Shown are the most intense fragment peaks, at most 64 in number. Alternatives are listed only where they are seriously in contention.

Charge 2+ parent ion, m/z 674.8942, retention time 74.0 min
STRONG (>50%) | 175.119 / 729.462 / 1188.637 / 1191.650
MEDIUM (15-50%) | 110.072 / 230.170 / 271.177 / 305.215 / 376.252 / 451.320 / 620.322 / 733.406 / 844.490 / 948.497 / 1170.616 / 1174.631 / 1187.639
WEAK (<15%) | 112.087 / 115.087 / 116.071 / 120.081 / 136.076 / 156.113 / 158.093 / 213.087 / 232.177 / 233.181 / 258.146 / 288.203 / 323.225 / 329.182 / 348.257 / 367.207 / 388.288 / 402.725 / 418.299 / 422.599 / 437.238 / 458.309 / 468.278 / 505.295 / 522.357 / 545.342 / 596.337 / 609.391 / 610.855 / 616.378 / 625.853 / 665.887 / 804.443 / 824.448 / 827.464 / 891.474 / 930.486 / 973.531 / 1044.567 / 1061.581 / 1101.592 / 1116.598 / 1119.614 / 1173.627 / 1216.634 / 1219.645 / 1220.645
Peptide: [+304.2071]-AEDLASGILR
How sure: 99%
PTMs: a TMTpro tag on the N-terminus | Formula: C52[13C]7H102N14[15N]2O19 | Error: +4.1 ppm | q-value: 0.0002 | Species: Homo sapiens | Neutral mass: 1347.774 Da | Order not fixed by the main ion series: none
Explained peaks:
729.462: y7
175.119: y1
620.322: b3
948.497: b7
844.490: y8
733.406: b4
376.252: b1
271.177: y2-NH3
305.215: cleaved tag
804.443: b5
158.093: y1-NH3
1061.581: b8
930.486: b7-H2O
973.531: y9
616.378: y6
112.087: immonium R-NH3
458.309: y4
545.342: y5
891.474: b6
505.295: b2
348.257: a1
288.203: y2
258.146: internal SGI
827.464: y8-NH3
665.887: precursor-H2O++
329.182: internal LASG

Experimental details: Conditions of this sample: organism: Homo sapiens; influenza A virus; strain: A549; material: cells; fraction: F14. The sample was digested using trypsin. Method used for fragmentation: HCD.